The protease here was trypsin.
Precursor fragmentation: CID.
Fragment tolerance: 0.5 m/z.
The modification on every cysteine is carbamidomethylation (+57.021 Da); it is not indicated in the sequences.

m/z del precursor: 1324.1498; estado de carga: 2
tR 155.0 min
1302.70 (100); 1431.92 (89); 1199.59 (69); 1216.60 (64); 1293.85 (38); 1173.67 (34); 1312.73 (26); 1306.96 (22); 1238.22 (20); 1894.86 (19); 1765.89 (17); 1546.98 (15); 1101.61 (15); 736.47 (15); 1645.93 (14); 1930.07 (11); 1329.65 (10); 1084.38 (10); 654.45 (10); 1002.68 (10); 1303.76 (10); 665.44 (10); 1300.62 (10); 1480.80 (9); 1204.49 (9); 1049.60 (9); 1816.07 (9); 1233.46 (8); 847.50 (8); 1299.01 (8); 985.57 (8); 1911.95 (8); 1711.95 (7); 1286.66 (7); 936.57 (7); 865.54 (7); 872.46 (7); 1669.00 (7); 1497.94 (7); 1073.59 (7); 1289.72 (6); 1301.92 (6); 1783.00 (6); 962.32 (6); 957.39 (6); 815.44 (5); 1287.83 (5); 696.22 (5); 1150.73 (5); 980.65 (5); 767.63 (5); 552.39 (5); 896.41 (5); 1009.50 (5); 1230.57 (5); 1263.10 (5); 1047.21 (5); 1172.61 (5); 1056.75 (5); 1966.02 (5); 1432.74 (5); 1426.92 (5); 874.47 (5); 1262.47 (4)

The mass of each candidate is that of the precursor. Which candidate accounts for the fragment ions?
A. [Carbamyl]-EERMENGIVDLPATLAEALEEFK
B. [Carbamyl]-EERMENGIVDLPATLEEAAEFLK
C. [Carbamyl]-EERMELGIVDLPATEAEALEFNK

A. The b and y ion matches total 23 for A, 20 for B and 4 for C.

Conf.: strong, 85%
Marked peaks: y4 at 552.39 | y5 at 665.44 | y6 at 736.47 | y7 at 865.54 | y8 at 936.57 | y9 at 1049.60 | y10 at 1150.73 | y13 at 1431.92 | y14 at 1546.98 | y15 at 1645.93 | y17 at 1816.07 | y18 at 1930.07 | y21^2+ at 1173.67 | y22^2+ at 1238.22 | b8 at 1002.68 | b9 at 1101.61 | b10 at 1216.60 | b11 at 1329.65 | b12 at 1426.92 | b13 at 1497.94 | b15 at 1711.95 | b16 at 1783.00 | b17 at 1911.95 | y7-H2O at 847.50 | b6-NH3 at 815.44 | b7-NH3 at 872.46 | b8-NH3 at 985.57 | b10-NH3 at 1199.59 | b11-NH3 at 1312.73 | b13-NH3 at 1480.80 | b16-NH3 at 1765.89 | b18-NH3 at 1966.02 | a9 at 1073.59 | y13 isotope at 1432.74